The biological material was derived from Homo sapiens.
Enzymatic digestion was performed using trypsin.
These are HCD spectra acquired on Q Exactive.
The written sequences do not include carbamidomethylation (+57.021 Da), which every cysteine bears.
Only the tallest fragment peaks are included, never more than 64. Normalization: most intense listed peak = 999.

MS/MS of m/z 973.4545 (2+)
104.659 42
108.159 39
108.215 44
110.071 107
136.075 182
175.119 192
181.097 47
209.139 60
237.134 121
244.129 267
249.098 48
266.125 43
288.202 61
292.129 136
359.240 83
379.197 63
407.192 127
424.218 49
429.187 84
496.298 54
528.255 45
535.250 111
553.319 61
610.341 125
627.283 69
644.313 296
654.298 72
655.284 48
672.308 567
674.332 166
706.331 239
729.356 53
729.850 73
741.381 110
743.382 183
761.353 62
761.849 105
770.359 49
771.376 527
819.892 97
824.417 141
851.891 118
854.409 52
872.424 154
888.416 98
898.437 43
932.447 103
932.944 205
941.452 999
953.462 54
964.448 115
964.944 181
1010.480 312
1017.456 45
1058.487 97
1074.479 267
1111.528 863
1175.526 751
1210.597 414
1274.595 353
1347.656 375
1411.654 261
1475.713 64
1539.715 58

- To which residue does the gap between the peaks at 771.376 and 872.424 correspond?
  The distance between the peaks is 101.048, which fits the residue mass of threonine (T), 101.048.

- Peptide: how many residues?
  Residue count: 18.

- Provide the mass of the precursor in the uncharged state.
  1944.894 Da, calculated as (m/z − 1.00728) × 2.

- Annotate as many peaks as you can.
  * 110.071 = imm(H)
* 136.075 = imm(Y)
* 175.119 = y1
* 209.139 = int HV-CO
* 237.134 = int HV
* 244.129 = b3
* 266.125 = int QH
* 288.202 = y2
* 292.129 = int YQ
* 359.240 = y3
* 379.197 = a4
* 407.192 = b4
* 429.187 = int YQH
* 496.298 = y4
* 528.255 = int VYQH
* 535.250 = b5
* 553.319 = y5
* 610.341 = y6
* 644.313 = a6
* 654.298 = b6-H2O
* 655.284 = b6-NH3
* 672.308 = b6
* 674.332 = y13-CH4SO^2
* 706.331 = y13^2
* 741.381 = y7
* 743.382 = a7
* 761.353 = y14-H2O^2
* 761.849 = y14-NH3^2
* 770.359 = y14^2
* 771.376 = b7
* 819.892 = y15-CH4SO^2
* 824.417 = y8-CH4SO
* 851.891 = y15^2
* 854.409 = b8-H2O
* 872.424 = b8
* 888.416 = y8
* 941.452 = parent-CH4SO^2
* 953.462 = y9-CH4SO
* 964.448 = parent-H2O^2
* 964.944 = parent-NH3^2
* 1010.480 = y10-CH4SO
* 1017.456 = y9
* 1058.487 = b10
* 1074.479 = y10
* 1111.528 = y11-CH4SO
* 1175.526 = y11
* 1210.597 = y12-CH4SO
* 1274.595 = y12
* 1347.656 = y13-CH4SO
* 1411.654 = y13
* 1475.713 = y14-CH4SO
* 1539.715 = y14

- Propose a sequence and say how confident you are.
  * SGVYQHVTGEM[Oxidation]MGGHAIR	probable, 95%

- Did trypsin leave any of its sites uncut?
  No missed sites.

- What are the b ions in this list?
  b3, b4, b5, b6, b7, b8 and b10.

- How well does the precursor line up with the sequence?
  Compared with the calculated m/z (973.4540), the error amounts to +0.5 ppm.